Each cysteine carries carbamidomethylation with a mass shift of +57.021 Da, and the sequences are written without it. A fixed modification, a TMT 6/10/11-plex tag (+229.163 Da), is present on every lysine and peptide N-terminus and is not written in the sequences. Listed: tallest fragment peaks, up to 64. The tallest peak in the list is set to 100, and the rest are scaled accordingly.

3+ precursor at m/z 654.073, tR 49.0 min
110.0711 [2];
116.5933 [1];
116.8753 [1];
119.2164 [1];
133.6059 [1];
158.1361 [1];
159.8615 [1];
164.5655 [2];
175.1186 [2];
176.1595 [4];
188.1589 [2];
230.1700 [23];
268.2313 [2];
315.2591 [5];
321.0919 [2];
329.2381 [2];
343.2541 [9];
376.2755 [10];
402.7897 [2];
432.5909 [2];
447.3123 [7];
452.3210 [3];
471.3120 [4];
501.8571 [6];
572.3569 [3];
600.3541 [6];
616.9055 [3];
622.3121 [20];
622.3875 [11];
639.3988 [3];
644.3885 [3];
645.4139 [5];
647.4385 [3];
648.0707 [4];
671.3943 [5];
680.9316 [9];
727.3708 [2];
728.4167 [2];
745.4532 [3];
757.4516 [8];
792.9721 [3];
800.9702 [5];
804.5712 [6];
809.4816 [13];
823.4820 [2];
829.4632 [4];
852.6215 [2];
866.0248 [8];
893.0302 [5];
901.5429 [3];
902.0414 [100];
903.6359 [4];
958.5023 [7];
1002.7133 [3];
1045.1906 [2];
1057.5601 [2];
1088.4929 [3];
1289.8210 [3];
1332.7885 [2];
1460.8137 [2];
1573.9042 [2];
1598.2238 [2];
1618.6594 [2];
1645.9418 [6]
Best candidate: IQEAGTEVVKAK
How sure: high, 99%
Lower-ranked matches: none in contention
Chemical formula: C79[13C]12H157N18[15N]3O25
Calculated monoisotopic mass: 1959.1973 Da
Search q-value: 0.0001
Protein's organism: Felis catus
Peak identities: 230.1700 tag ion, 315.2591 a1, 343.2541 b1, 376.2755 y1, 402.7897 y3++, 447.3123 y2, 452.3210 y4++, 471.3120 b2, 501.8571 y5++, 572.3569 a3, 600.3541 b3, 616.9055 y7++, 645.4139 y8++, 648.0707 precursor-H2O+++, 671.3943 b4, 680.9316 y9++, 728.4167 b5, 745.4532 y10++, 757.4516 b10++, 792.9721 b11++, 800.9702 y11-NH3++, 804.5712 y3, 809.4816 y11++, 829.4632 b6, 903.6359 y4, 958.5023 b7, 1002.7133 y5, 1289.8210 y8

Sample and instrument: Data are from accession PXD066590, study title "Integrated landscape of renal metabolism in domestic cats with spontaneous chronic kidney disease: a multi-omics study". The sample comes from Felis catus. Conditions of this sample: material: kidney medulla. The proteins were cleaved with trypsin. The instrument used was Orbitrap Fusion Lumos.